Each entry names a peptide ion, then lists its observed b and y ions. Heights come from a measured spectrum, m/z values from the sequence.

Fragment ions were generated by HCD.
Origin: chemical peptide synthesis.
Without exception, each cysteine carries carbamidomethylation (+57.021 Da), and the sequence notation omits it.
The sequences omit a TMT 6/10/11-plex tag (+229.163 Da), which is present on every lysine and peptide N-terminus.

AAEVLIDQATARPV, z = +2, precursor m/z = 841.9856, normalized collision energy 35
215.139:43% y2
301.207:62% b1
371.240:9% y3
372.244:38% b2
442.277:9% y4
501.287:86% b3
543.325:7% y5
600.355:61% b4
614.362:7% y6
713.440:61% b5
734.920:51% b12²⁺
742.421:100% y7
783.446:3% b13²⁺
826.524:28% b6
857.448:18% y8
941.551:50% b7
970.532:15% y9
1069.609:7% b8
1083.616:21% y10
1140.646:6% b9
1182.684:17% y11
1241.694:3% b10
1311.727:13% y12
1312.731:7% b11
1382.764:15% y13

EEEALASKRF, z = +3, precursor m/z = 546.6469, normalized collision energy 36
166.086:41% y1
322.187:10% y2
359.213:18% b1
419.261:8% y5²⁺
488.255:23% b2
511.321:43% y7²⁺
575.843:14% y8²⁺
617.298:62% b3
640.364:30% y9²⁺
658.877:42% b8²⁺
688.335:100% b4
801.419:33% b5
837.514:9% y5
872.456:19% b6

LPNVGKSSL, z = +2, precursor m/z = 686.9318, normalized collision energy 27
343.254:100% b1
440.307:1% b2
515.808:20% y8²⁺
534.352:7% b6²⁺
554.350:2% b3
577.869:5% b7²⁺
621.385:6% b8²⁺
653.418:3% b4
720.445:4% y5
819.514:1% y6
1030.609:26% y8

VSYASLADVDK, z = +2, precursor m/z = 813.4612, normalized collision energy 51
329.239:97% b1
376.276:55% y1
416.271:100% b2
491.303:9% y2
579.334:46% b3
590.371:7% y3
650.371:33% b4
705.398:3% y4
737.403:18% b5
776.435:1% y5
850.487:3% b6
1036.551:2% b8